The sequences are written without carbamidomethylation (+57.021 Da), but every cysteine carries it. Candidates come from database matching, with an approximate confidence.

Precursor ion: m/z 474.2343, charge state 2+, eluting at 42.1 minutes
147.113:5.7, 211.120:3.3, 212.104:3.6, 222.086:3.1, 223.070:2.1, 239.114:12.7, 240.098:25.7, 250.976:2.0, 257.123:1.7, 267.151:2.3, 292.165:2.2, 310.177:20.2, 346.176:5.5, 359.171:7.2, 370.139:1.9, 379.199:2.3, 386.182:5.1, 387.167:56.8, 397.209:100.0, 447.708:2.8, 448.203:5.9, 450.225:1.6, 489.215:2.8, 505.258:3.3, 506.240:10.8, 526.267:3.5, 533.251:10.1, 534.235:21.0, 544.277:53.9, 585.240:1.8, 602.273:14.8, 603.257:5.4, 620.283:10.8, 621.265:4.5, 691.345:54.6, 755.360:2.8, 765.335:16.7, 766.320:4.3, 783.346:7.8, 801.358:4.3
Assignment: QQFFSYK
Match probability: 0.99
PTMs: none
Elemental formula: C46H62N10O12
Mass error: -0.9 ppm
Intensity explained: 81%
Bond coverage: 5 of 6
Protein match: Merozoite surface protein MSA180 (PF3D7_1014100, Q8IJQ4)
Location: 1408-1414
Protein's organism: Plasmodium falciparum
Observed mass: 946.454 Da
Termini: one end was not made by the enzyme
Peak annotations:
147.113 y1
239.114 b2-H2O
240.098 b2-NH3
257.123 b2
292.165 y2-H2O
310.177 y2
346.176 y5^2
379.199 y3-H2O
386.182 b3-H2O
387.167 b3-NH3
397.209 y3
526.267 y4-H2O
533.251 b4-H2O
534.235 b4-NH3
544.277 y4
620.283 b5-H2O
621.265 b5-NH3
691.345 y5
783.346 b6-H2O
801.358 b6

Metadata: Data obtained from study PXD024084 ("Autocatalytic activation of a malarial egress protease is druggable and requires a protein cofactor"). Sample organism: Plasmodium falciparum 3D7. The study examines how the malaria parasite egress protease SERA6 is activated at egress. Internally HA-tagged SERA6 (SERA6-mTAP) was immunoprecipitated from schizonts sampled over the course of egress. Coomassie-stained gel bands were analysed by peptide mapping to define the processed SERA6 species and co-purifying proteins. Experimental condition: material: schizonts (in human erythrocytes); extract: anti-HA immunoprecipitate, SDS-PAGE gel band; fraction: gel band I. Cleavage enzyme: trypsin. Mass spectrometer: Orbitrap Fusion Lumos. Fragmentation method: CID.